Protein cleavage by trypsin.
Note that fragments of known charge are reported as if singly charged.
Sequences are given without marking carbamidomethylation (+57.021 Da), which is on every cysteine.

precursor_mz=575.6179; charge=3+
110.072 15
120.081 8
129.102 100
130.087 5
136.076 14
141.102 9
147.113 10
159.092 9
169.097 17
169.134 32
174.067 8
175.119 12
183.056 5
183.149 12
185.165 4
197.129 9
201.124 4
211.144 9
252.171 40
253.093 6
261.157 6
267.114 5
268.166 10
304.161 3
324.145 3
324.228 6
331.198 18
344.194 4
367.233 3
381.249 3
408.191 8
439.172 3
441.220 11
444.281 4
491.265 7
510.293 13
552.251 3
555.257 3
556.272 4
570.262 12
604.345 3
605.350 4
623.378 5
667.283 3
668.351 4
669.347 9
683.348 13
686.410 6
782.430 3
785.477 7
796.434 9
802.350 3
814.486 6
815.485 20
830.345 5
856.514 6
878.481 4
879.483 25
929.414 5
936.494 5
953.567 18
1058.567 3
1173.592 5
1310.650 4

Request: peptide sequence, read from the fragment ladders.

The precursor sits at m/z 575.6179 with charge 3+, so the neutral mass is 1723.832 Da.

From a start of water plus a proton (19.018), the y ions read from the C-terminal end:
y1 175.119: +156.101 = R
y2 304.161: +129.042 = E
y3 441.220: +137.059 = H
y4 570.262: +129.042 = E
y5 683.348: +113.086 = L/I
y6 796.434: +113.086 = L/I
y8 1058.567: +262.133 = maybe V + Y; order not shown
y9 1173.592: +115.025 = D
y10 1310.650: +137.058 = H
Remaining mass between the last y ion and MH+: 414.19 = a gap, left open

Starting from a proton (1.007), the b series reads from the N-terminus:
b? 552.251: +551.244 = a gap, left open
b? 667.283: +115.032 = D
b? 830.345: +163.062 = Y
b? 929.414: +99.069 = V

These steps get as far as [414.19 Da]HDYVLLEHER, leaving the gaps open. Leu and Ile weigh the same, so both are written L.

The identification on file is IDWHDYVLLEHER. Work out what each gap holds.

414.19 Da is IDW, whose residues add up to 414.190.
Its calculated mass is 1723.832 Da, and the precursor gives 1723.832.

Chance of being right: 0.99
Interpreted peaks:
  175.12 y1
  304.16 y2
  441.22 y3
  570.26 y4
  683.35 y5
  796.43 y6
  1058.57 y8
  1173.59 y9
  1310.65 y10
  552.25 b4
  667.28 b5
  830.35 b6
  929.41 b7
  878.48 y7-NH3
  201.12 a2
  802.35 a6
  439.17 DWH internal
  110.07 Imm-H
  136.08 Imm-Y
  159.09 Imm-W